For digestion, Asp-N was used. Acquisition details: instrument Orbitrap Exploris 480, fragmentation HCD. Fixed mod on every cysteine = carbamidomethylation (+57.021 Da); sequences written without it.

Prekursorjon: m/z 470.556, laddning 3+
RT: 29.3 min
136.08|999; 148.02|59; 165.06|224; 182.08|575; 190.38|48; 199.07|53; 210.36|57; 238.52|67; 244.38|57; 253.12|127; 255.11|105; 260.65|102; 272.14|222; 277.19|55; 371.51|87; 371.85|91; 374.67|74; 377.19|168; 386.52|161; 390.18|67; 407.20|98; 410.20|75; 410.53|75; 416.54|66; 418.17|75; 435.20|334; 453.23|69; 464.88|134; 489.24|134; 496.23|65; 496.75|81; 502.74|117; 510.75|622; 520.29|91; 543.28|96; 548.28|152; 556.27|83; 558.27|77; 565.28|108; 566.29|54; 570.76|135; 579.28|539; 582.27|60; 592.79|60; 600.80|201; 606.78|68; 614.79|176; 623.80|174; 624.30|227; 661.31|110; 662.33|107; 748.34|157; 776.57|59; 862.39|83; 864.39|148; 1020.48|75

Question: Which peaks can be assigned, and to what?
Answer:
ion	m/z
y1	182.08
y2	253.12
y3	390.18
y5	661.31
y6	748.34
y6²⁺	374.67
y7	862.39
b2	272.14
b3	435.20
b4	548.28
b5	662.33
b7	864.39
b8	1020.48
b8²⁺	510.75
b9²⁺	579.28
b10²⁺	614.79
b2-NH3	255.11
b3-NH3	418.17
b9-NH3²⁺	570.76
a3	407.20
a4	520.29
p-NH3³⁺	464.88
internal-SDRH	496.23
immonium Y	136.08

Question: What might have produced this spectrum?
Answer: DRYINSDRHAY
Confidence in the match: near certain, 99%

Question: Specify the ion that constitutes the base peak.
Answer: The peak at m/z 136.08 comes from immonium Y, that is, the immonium ion of tyrosine.

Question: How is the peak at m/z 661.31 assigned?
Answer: The ion observed at m/z 661.31 is y5. It represents the last 5 residues (DRHAY), charge 1+.

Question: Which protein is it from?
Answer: Uncharacterized protein LOC113495061 isoform X1 (LOC113495061, A0A7E5VME9), residues 348 to 358.

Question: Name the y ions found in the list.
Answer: y1, y2, y3, y5, y6 and y7.